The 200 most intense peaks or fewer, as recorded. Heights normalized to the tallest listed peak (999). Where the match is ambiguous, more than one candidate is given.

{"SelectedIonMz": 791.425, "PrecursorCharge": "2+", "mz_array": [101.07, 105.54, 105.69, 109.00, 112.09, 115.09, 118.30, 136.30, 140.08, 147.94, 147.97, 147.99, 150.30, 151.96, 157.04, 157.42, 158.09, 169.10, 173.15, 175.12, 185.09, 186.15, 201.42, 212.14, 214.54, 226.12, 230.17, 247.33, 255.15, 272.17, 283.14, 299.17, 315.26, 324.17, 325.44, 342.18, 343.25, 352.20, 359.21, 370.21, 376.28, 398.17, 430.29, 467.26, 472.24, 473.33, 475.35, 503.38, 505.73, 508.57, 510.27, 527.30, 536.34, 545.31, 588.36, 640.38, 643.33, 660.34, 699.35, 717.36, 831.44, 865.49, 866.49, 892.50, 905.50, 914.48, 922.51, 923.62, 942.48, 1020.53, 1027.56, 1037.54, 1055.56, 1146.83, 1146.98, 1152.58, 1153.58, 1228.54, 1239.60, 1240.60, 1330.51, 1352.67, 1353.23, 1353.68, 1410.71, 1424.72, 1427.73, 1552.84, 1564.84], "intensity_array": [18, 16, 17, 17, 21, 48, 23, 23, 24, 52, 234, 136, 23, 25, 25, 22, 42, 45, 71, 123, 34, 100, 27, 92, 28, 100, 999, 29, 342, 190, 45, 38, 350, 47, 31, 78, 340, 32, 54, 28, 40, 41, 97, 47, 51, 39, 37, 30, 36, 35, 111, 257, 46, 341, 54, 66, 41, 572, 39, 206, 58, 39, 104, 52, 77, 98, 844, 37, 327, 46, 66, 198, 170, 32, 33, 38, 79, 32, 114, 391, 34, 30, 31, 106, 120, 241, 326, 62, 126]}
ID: (+229.16)-ISDDGPQLPASPR, confident
Elemental formula: C65[13C]4H113N18[15N]O23
Calculated mass: 1580.8361 Da
Measured neutral mass: 1580.835 Da
Fragment annotation:
101.07,Imm-Q
112.09,Imm-R-NH3
158.09,y1-NH3
169.10,internal PA
175.12,y1
185.09,internal SP
226.12,internal PQ
230.17,whole tag
255.15,y2-NH3
272.17,y2
283.14,internal GPQ
315.26,a1
342.18,y3-NH3
343.25,b1
359.21,y3
398.17,internal DGPQ
430.29,b2
510.27,y5-NH3
527.30,y5
545.31,b3
640.38,y6
660.34,b4
699.35,b5-H2O
717.36,b5
865.49,y8
914.48,a7
922.51,y9
942.48,b7
1027.56,a8
1037.54,y10
1055.56,b8
1152.58,y11
1239.60,y12

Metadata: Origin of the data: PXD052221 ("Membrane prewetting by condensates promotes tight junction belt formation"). The specimen is from Canis lupus familiaris. Recorded for this sample: strain: MDCK-II. Protein cleavage by trypsin. The mass spectrometer was Orbitrap Fusion Lumos.